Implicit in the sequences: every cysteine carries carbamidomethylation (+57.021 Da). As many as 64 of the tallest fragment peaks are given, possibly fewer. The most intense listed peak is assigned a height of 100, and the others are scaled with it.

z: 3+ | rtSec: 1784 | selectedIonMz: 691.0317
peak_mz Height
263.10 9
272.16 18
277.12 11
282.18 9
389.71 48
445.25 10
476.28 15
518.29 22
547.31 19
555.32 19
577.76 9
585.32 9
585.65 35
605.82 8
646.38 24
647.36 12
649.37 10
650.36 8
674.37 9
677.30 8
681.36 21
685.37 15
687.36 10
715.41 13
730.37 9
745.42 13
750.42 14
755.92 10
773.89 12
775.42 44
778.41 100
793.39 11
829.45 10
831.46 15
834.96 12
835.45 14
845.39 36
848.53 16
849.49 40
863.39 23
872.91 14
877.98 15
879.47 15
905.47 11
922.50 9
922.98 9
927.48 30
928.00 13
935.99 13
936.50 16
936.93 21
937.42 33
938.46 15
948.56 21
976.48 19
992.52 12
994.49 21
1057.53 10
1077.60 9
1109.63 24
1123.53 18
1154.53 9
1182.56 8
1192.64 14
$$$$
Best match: TVAILHDVVEDTPYTLER
ID confidence: 0.99
Chemical formula: C92H147N23O31
Calculated mass: 2070.0633 Da
Precursor mass error: +4.8 ppm
Share of listed intensity explained: 42%
Bonds covered: 10 of 17
Observed mass: 2070.073 Da
Order not shown by the fragments: T1-V2, I4-D7, T15-R18
Annotated peaks: 272.16 (b3); 389.71 (y6(2+)); 518.29 (y4); 681.36 (y5); 685.37 (precursor-17(3+)); 750.42 (b7); 778.41 (y6); 831.46 (b8-18); 849.49 (b8); 879.47 (y7); 927.48 (y16-17(2+)); 935.99 (y16(2+)); 936.50 (y16(2+) iso1); 948.56 (b9); 976.48 (y8-18); 994.49 (y8); 1077.60 (b10); 1123.53 (y9); 1192.64 (b11)
Likely interfering peptide: MKDQAIVCNIGHFDNEIEVASLEK (4+, m/z 690.84): 476.28 (y4); 547.31 (y5); 646.38 (y6); 687.36 (b6)

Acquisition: The analysed material came from Myxococcus xanthus DK 1622. The study asks how the phosphorylated single-domain response regulator EpsW activates exopolysaccharide biosynthesis in Myxococcus xanthus. It compares whole-cell proteomes of an epsW deletion mutant and wild type, and uses MiniTurbo proximity labelling (mTurbo-EpsW versus an sfGFP-mTurbo control) in wild type, difE and difD difG mutant backgrounds to find EpsW interaction partners. The sample: strain: DK1622 background; material: cells. The digestion used trypsin. Run on Orbitrap Exploris 480, fragmented with HCD.